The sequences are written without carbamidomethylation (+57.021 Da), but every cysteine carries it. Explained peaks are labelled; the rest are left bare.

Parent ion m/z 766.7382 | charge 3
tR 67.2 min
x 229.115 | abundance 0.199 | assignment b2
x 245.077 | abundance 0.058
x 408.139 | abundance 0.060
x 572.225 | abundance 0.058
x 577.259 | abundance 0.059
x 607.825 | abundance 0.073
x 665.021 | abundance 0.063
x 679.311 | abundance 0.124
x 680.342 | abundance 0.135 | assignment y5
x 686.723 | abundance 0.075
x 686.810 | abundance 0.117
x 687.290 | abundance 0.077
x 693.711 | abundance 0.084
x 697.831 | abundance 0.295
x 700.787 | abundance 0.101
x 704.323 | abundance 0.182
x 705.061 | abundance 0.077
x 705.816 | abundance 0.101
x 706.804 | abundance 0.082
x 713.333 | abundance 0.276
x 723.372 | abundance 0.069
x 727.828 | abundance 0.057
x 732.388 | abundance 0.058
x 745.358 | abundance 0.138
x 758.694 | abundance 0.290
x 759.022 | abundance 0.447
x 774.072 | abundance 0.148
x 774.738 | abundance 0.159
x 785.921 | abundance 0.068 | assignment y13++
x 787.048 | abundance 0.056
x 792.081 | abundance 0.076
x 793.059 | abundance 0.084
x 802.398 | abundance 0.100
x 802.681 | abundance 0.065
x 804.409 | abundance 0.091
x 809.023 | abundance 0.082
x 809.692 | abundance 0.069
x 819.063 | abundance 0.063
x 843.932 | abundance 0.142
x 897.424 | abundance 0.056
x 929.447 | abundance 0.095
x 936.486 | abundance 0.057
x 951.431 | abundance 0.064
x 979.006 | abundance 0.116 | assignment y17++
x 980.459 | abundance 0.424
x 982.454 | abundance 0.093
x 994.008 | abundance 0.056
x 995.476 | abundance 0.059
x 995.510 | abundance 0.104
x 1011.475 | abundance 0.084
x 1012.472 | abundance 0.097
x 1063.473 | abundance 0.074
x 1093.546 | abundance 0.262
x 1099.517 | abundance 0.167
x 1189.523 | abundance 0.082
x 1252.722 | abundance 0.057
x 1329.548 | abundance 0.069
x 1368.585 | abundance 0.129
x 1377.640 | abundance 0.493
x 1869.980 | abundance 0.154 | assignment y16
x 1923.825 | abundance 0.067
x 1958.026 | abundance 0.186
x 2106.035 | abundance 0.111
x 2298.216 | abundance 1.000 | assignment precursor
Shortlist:
* EVLSALDIANLRPPENYVER | strong, 90%
Modified residues: none
Theoretical neutral mass: 2297.2016 Da
Intensity explained: 19%
Bonds covered: 5 of 19
Neutral mass: 2297.193 Da

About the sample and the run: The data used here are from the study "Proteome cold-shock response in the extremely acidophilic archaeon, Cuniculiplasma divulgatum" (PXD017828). The biological material was derived from Cuniculiplasma divulgatum. The study asks how the acidophilic archaeon Cuniculiplasma divulgatum responds to a short cold shock. Triplicate exponential cultures grown at 37 °C were split; one half was placed at 0 °C for 3 h while the other half stayed at 37 °C, and intracellular proteomes were compared by label-free quantification. The sample: strain: S5 (JCM 30642T); material: cells; medium: modified DSMZ medium 88. The digestion used trypsin.